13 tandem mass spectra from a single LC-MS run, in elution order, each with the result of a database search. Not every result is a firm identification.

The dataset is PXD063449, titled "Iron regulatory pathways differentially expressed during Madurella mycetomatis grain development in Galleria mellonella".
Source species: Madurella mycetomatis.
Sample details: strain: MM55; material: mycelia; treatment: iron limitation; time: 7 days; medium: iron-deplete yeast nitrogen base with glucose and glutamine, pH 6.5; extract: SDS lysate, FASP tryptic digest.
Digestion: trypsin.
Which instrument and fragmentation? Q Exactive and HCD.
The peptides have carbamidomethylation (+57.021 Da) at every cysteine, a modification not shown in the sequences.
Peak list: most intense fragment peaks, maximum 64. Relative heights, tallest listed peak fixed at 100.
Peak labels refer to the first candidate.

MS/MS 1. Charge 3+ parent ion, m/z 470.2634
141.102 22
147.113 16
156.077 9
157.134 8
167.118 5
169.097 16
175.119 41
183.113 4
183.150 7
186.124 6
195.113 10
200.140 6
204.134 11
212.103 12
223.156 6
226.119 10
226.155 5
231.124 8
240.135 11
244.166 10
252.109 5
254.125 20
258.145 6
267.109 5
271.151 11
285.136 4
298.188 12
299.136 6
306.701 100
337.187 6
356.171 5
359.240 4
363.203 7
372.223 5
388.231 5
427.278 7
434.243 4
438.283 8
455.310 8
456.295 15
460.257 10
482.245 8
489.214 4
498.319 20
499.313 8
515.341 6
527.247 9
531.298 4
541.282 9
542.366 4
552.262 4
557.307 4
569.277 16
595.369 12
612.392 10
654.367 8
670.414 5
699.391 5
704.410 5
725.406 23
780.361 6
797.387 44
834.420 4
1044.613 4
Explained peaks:
- 175.12: y1
- 515.34: y4
- 612.39: y5
- 306.70: y5++
- 271.15: b2
- 482.25: b4
- 569.28: b5
- 797.39: b7
- 427.28: y3-NH3
- 498.32: y4-NH3
- 595.37: y5-NH3
- 298.19: y5-NH3++
- 254.13: b2-NH3
- 780.36: b7-NH3
- 541.28: a5
- 141.10: int(PA-CO)
- 169.10: int(PA)
- 212.10: int(PN)
- 299.14: int(PNS)
- 438.28: int(PALR)
- 527.25: int(PNSID)
Proposed peptides:
1. NRPNSIDPALRR (0.99)

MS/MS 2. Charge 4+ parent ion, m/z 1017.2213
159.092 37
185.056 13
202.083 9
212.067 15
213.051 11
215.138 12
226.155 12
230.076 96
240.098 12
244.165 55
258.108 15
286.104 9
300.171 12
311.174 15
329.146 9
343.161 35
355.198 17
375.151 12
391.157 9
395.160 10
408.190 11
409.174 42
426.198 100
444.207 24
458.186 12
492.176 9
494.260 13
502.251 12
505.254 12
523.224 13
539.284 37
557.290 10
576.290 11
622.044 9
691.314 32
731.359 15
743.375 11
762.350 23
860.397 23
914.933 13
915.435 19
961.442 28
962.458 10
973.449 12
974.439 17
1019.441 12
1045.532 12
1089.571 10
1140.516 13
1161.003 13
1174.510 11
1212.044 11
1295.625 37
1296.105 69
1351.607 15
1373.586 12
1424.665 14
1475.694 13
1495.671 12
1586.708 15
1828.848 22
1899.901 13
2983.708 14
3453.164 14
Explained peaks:
- 244.17: y2
- 502.25: y4
- 731.36: y7
- 860.40: y8
- 961.44: y9
- 1828.85: y16
- 914.93: y16++
- 1899.90: y17
- 1140.52: y21++
- 1295.63: y25++
- 973.45: y28+++
- 230.08: b2
- 343.16: b3
- 444.21: b4
- 557.29: b5
- 743.38: b6
- 226.16: y2-H2O
- 355.20: y3-H2O
- 1586.71: y14-NH3
- 212.07: b2-H2O
- 213.05: b2-NH3
- 426.20: b4-H2O
- 539.28: b5-H2O
- 1351.61: b26-NH3++
- 202.08: a2
- 215.14: int(LT)
- 240.10: int(EQ-H2O)
- 258.11: int(EQ)
- 300.17: int(LW)
- 311.17: int(PAAA)
- 329.15: int(AEQ)
- 375.15: int(SSEA)
- 458.19: int(EAEQ)
- 505.25: int(PAAAGH)
- 159.09: imm(W)
- 915.44: y16++ isotope
Proposed peptides:
1. DNLTLWTSSEAEQPAAAGHADAPQQEEQKTEGTAEEPK selected as M+1 (0.90)

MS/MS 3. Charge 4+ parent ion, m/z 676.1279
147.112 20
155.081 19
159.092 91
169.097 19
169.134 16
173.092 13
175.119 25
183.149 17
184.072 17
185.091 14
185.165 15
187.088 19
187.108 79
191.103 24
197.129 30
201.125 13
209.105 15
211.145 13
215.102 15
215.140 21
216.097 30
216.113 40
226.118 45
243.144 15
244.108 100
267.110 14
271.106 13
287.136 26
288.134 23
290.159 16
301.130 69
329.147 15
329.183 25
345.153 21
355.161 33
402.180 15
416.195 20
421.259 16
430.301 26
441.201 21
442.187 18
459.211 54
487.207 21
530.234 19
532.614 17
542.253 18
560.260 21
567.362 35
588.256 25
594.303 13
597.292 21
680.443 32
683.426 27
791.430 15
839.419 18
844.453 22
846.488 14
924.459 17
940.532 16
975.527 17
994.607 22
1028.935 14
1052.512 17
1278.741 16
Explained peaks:
- 147.11: y1
- 430.30: y4
- 567.36: y5
- 680.44: y6
- 994.61: y10
- 1278.74: y14
- 215.10: b2
- 329.15: b3
- 187.11: a2
Proposed peptides:
1. DVNKPGAEIEELKGGVAGGSILHGLLK (0.90)

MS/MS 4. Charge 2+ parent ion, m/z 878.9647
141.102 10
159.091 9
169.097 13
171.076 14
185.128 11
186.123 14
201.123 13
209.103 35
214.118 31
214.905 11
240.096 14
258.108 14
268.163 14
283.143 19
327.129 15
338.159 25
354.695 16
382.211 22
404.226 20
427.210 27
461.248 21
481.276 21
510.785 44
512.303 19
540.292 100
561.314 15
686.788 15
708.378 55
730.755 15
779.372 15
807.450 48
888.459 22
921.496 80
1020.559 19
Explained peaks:
- 209.10: b2
- 427.21: b4
- 540.29: b5
- 708.38: b7
- 807.45: b8
- 921.50: b9
- 461.25: b9++
- 1020.56: b10
- 510.79: b10++
- 561.31: b11++
- 185.13: y2-H2O
- 338.16: b3-H2O
- 141.10: int(PA-CO)
- 169.10: int(PA)
- 186.12: int(VN-CO)
- 201.12: int(VT)
- 214.12: int(VN)
- 268.16: int(PAV)
- 382.21: int(PAVN)
- 481.28: int(PAVNV)
Proposed peptides:
1. HAFALPAVNVTSSSTAIA (0.90)

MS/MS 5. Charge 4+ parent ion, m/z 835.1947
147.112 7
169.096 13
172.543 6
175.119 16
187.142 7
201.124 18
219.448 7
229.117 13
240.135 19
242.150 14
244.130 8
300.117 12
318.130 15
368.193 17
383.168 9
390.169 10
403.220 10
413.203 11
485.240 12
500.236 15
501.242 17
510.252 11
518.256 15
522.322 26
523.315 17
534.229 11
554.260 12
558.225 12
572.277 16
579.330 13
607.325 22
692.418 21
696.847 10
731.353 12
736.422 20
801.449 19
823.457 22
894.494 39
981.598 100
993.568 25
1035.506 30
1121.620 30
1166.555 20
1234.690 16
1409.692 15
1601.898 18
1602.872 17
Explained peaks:
- 175.12: y1
- 522.32: y4
- 692.42: y6
- 823.46: y7
- 894.49: y8
- 993.57: y9
- 1121.62: y10
- 1234.69: y11
- 1601.90: y15
- 801.45: y15++
- 242.15: b2
- 607.33: b5
- 403.22: b7++
- 1035.51: b9
- 518.26: b9++
- 1166.56: b10
- 1409.69: b13
- 169.10: int(PA)
- 201.12: int(VE-CO)
- 229.12: int(VE)
- 240.14: int(PAA)
- 244.13: int(VSG)
- 368.19: int(PAAQ)
Proposed peptides:
1. LQVEHPTTEMVSGVNLPAAQLQVAMGLPLHR selected as M+1 (0.98)

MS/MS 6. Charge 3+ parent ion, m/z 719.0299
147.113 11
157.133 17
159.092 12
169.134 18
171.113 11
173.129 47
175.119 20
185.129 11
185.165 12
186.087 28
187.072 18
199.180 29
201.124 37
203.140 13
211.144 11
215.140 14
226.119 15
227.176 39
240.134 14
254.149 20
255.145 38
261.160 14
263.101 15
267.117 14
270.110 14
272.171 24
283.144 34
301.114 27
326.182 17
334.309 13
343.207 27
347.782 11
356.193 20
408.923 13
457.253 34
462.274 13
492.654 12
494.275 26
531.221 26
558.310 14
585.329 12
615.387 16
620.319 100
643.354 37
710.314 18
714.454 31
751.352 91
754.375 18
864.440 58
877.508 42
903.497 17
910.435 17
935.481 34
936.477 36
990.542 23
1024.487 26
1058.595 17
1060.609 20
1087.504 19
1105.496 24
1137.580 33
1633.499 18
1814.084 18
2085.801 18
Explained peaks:
- 175.12: y1
- 272.17: y2
- 343.21: y3
- 457.25: y4
- 620.32: y5
- 751.35: y6
- 864.44: y7
- 935.48: y8
- 1105.50: b12
- 255.15: y2-NH3
- 326.18: y3-NH3
- 240.13: b3-H2O
- 754.38: b9-H2O
- 1087.50: b12-H2O
- 186.09: int(AGG)
- 936.48: y8 isotope
Proposed peptides:
1. VGTIEAGGSFGELALMYNAPR selected as M+2 (0.90)

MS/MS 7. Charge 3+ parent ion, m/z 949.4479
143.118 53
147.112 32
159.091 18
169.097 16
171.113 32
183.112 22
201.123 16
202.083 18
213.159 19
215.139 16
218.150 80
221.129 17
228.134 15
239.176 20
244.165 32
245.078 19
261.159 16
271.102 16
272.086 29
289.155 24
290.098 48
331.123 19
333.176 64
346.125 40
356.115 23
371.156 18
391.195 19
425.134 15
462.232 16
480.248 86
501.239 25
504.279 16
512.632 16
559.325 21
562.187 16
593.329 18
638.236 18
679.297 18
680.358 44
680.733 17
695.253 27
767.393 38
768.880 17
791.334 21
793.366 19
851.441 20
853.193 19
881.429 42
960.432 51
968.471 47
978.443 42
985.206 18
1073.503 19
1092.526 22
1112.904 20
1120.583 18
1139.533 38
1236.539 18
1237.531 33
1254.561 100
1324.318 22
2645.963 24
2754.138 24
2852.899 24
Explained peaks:
- 147.11: y1
- 218.15: y2
- 333.18: y3
- 480.25: y4
- 593.33: y5
- 680.36: y6
- 767.39: y7
- 881.43: y8
- 968.47: y9
- 1139.53: y11
- 1254.56: y12
- 171.11: b2
- 504.28: b5
- 978.44: b9
- 201.12: y2-NH3
- 462.23: y4-H2O
- 1236.54: y12-H2O
- 1237.53: y12-NH3
- 960.43: b9-H2O
- 1073.50: b10-H2O
- 143.12: a2
- 202.08: int(NS)
- 213.16: int(IV)
- 245.08: int(ED)
- 261.16: int(IF)
- 272.09: int(SSD-H2O)
- 290.10: int(SSD)
- 346.13: int(TED)
Proposed peptides:
1. GILGYTEDEIVSSDLN[Deamidated]GNSNSSIFDAK (0.90)

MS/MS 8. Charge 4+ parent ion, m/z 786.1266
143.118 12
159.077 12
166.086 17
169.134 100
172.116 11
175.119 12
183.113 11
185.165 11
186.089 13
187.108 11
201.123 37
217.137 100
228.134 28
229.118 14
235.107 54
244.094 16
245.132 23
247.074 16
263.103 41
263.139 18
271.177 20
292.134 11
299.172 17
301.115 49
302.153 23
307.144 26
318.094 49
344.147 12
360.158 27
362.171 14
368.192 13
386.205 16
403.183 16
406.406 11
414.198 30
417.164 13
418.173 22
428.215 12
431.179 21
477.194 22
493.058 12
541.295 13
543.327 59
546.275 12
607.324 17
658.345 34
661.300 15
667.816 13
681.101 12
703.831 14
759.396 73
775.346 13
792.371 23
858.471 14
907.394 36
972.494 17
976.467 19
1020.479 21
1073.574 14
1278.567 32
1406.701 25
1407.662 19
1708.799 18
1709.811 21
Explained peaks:
- 307.14: y2
- 792.37: y6
- 907.39: y7
- 1020.48: y8
- 1278.57: y10
- 703.83: y11++
- 976.47: y16++
- 245.13: b2
- 360.16: b3
- 418.17: y3-H2O
- 546.28: y4-H2O
- 661.30: y5-NH3
- 775.35: y6-NH3
- 1407.66: b26-H2O++
- 217.14: a2
- 186.09: int(AGG)
- 228.13: int(GGL)
- 244.09: int(DAG)
- 299.17: int(AGGL)
- 301.12: int(DAGG)
- 302.15: int(MIG)
- 318.09: int(SDD)
- 344.15: int(DDI)
- 417.16: int(VSDD)
- 431.18: int(SDDI)
Proposed peptides:
1. IMDAGGLVSDDIMIGMIKEELDNNKECK selected as M+3 (0.90)

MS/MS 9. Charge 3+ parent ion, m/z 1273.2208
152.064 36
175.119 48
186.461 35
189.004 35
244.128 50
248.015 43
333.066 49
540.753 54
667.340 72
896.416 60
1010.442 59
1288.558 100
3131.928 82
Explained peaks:
- 175.12: y1
- 667.34: y5
- 896.42: y8
- 1010.44: y9
- 1288.56: y11
- 244.13: b3
Proposed peptides:
1. SGVMSEDDGNMVTLHDVLDAQWQYDNGGDESYLR selected as M+1 (0.60)

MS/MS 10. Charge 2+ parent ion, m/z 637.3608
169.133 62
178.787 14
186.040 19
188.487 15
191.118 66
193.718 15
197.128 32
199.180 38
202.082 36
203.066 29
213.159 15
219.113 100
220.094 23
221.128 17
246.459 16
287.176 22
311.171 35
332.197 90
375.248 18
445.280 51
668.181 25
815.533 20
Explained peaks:
- 220.09: y2
- 219.11: b2
- 332.20: b3
- 445.28: b4
- 202.08: y2-H2O
- 203.07: y2-NH3
- 191.12: a2
- 169.13: int(PV-CO)
- 197.13: int(PV)
- 213.16: int(LV)
- 311.17: int(NPV)
Proposed peptides:
1. AFILVISNPVNS (0.85)

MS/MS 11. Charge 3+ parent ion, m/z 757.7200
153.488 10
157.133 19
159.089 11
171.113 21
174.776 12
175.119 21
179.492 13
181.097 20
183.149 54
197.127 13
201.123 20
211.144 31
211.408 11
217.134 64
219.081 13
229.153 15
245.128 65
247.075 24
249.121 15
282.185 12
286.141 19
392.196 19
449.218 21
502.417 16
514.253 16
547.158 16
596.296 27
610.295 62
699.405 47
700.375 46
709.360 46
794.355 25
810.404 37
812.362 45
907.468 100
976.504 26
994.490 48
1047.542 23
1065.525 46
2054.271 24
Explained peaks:
- 175.12: y1
- 610.30: y5
- 709.36: y6
- 810.40: y7
- 907.47: y8
- 994.49: y9
- 1065.53: y10
- 282.19: b3
- 976.50: y9-H2O
- 1047.54: y10-H2O
- 157.13: a2
- 286.14: int(SPT)
- 392.20: int(PFF)
- 449.22: int(PFFG)
Proposed peptides:
1. ALPFFGFSEPIASPTVSYQGR (0.90)

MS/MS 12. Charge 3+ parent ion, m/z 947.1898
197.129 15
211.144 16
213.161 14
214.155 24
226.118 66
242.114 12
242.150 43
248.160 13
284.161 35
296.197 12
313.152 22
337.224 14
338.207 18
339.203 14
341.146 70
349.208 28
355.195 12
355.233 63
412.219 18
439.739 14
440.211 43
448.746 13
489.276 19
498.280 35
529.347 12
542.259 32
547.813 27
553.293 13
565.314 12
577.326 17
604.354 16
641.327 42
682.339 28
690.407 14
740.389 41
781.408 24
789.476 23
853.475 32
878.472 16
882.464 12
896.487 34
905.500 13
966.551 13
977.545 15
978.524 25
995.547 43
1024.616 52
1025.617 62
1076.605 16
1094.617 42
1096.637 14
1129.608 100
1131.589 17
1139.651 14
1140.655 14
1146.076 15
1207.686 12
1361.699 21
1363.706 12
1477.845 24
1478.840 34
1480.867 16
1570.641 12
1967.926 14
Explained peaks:
- 248.16: y2
- 349.21: y3
- 577.33: y5
- 690.41: y6
- 789.48: y7
- 1129.61: y10
- 565.31: y10++
- 1361.70: y12
- 242.15: b2
- 355.23: b3
- 896.49: b8
- 995.55: b9
- 1094.62: b10
- 1207.69: b11
- 1478.84: b14
- 337.22: b3-H2O
- 338.21: b3-NH3
- 878.47: b8-H2O
- 977.55: b9-H2O
- 978.52: b9-NH3
- 1076.61: b10-H2O
- 214.16: a2
- 313.15: int(PQS)
- 339.20: int(LPQ)
- 341.15: int(PQD)
- 440.21: int(PQDV)
- 542.26: int(PQSTQ)
- 641.33: int(PQSTQV)
- 682.34: int(PQDVLE)
Proposed peptides:
1. QLLPQSTQVVLLSATMPQDVLEVTTK (0.99)

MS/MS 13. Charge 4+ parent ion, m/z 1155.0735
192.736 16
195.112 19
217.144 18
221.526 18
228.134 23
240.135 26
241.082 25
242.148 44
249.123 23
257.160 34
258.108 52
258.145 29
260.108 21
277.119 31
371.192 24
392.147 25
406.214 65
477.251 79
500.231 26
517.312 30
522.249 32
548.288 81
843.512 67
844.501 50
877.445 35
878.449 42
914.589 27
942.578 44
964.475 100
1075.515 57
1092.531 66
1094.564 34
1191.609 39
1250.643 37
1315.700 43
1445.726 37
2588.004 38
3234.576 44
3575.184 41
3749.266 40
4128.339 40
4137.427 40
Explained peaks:
- 406.21: y3
- 477.25: y4
- 548.29: y5
- 877.45: y8
- 964.48: y9
- 1092.53: y10
- 1191.61: y11
- 517.31: b4
- 843.51: b7
- 942.58: b8
- 1315.70: b11
- 1250.64: b21++
- 257.16: y2-H2O
- 258.15: y2-NH3
- 1075.52: y10-NH3
- 914.59: a8
- 228.13: int(IN)
- 242.15: int(QI)
- 249.12: int(EF-CO)
- 258.11: int(QE)
- 260.11: int(MQ)
- 277.12: int(EF)
- 371.19: int(ELQ)
- 392.15: int(FED)
- 878.45: y8 isotope
Proposed peptides:
1. KFQINLVVEDEKISLDELQEEIQEFEDYVQSTDIAAMQK selected as M+2 (0.90)